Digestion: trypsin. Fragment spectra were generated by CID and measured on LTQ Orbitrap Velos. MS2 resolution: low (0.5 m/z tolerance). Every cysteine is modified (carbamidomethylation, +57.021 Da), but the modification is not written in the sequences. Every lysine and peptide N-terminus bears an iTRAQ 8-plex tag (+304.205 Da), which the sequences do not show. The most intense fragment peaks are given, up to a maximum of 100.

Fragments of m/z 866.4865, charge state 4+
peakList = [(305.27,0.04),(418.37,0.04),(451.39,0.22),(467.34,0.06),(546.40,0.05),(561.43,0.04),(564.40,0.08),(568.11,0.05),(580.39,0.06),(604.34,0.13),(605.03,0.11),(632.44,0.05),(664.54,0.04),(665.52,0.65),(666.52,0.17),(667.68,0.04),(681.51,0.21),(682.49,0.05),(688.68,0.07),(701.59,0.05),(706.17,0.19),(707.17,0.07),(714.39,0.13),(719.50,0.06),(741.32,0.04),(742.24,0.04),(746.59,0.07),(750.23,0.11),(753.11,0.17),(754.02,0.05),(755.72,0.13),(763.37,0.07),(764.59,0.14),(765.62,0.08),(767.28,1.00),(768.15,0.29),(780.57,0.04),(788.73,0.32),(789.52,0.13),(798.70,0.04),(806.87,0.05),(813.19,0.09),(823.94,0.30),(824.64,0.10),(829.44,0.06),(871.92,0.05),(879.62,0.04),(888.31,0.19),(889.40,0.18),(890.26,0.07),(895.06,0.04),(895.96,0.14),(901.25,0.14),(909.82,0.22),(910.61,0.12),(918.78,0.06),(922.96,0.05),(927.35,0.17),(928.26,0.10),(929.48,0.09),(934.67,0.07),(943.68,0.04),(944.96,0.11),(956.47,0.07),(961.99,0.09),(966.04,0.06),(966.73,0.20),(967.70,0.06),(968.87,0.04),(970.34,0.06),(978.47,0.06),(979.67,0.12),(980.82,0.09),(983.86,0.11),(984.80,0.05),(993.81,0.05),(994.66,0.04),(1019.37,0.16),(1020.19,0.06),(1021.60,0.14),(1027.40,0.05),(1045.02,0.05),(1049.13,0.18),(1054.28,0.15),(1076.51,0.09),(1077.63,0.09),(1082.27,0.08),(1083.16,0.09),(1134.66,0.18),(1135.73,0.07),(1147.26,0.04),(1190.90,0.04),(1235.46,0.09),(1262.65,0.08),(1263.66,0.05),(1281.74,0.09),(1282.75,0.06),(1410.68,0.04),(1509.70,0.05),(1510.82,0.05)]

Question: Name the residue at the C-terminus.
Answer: Lysine, K.

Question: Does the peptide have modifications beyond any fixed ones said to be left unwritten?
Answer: No modifications to list.

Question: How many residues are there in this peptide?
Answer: 22 residues in total.

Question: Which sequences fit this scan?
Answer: EYFGQFGEIEAIELPIDPKLNK - near certain

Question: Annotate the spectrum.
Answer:
451.39 y1
604.34 y5 2+
767.28 y8 2+
788.73 b11 2+
823.94 y9 2+
888.31 y10 2+ or y18 3+
909.82 b13 2+
944.96 y11 2+
966.04 b14 2+
1076.51 b6
1262.65 b8
1263.66 b8 iso1